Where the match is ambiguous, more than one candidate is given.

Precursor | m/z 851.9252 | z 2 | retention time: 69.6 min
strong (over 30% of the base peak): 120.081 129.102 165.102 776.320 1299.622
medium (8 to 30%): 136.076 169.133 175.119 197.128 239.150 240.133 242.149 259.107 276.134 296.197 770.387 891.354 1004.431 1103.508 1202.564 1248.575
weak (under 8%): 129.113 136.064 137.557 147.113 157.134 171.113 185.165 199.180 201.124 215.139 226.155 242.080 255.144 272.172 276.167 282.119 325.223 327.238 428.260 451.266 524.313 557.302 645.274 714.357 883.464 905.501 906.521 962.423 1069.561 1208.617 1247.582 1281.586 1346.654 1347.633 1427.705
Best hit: FQKPVVIDMFC(+57.02)YR
Confidence: 99%
Could also be: none
Modifications: carbamidomethylation on C11
Chemical formula: C79H119N19O19S2
Precursor error: -0.7 ppm
Explained intensity: 64%
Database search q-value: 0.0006
Neutral mass: 1701.836 Da
Matched peaks: 120.081 -> immonium F | 129.113 -> immonium R | 136.076 -> immonium Y | 169.133 -> int PV-CO | 175.119 -> y1 | 197.128 -> int PV | 226.155 -> int KP | 259.107 -> b2-NH3 | 276.134 -> b2 | 296.197 -> int PVV | 325.223 -> int KPV | 645.274 -> y4 | 714.357 -> y11 2+ | 776.320 -> y5 | 891.354 -> y6 | 1004.431 -> y7 | 1103.508 -> y8 | 1202.564 -> y9 | 1299.622 -> y10 | 1347.633 -> b11-H2O | 1427.705 -> y11

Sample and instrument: The material is from Hyphomicrobium sp. MC8b. Sample conditions: strain: MC8b; material: cells; medium: mineral minimal medium; time: exponential phase; genome: PRJEB40967. Proteins were subjected to digestion with trypsin. Measured on Q Exactive HF.